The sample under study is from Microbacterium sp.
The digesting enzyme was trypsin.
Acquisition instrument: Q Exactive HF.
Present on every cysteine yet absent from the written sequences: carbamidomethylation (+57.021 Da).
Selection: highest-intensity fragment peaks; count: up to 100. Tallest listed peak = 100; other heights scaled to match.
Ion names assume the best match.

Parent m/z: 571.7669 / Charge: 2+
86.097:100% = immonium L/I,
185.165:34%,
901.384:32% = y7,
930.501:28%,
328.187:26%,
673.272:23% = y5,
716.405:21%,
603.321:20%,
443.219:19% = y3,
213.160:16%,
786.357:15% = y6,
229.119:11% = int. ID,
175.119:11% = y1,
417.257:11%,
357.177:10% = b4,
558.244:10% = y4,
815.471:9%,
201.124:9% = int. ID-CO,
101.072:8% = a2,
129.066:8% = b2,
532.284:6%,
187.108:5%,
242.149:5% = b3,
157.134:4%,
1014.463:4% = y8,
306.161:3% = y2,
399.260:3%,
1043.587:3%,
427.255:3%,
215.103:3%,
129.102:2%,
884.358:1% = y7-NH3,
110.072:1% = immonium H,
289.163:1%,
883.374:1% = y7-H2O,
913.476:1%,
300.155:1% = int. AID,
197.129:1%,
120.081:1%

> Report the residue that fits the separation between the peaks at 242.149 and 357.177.
Here the gap is 115.028, a match for aspartate (D) with its residue mass of 115.027.

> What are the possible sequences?
GAIDIDDHMR
Confidence: 0.99
Probable second peptide in the scan: VLDVLADKNR/2 at m/z 571.83, with 213.160 -> b2, 289.163 -> y2, 328.187 -> b3, 417.257 -> y3, 427.255 -> b4, 532.284 -> y4, 603.321 -> y5, 716.405 -> y6, 815.471 -> y7, 930.501 -> y8, 1043.587 -> y9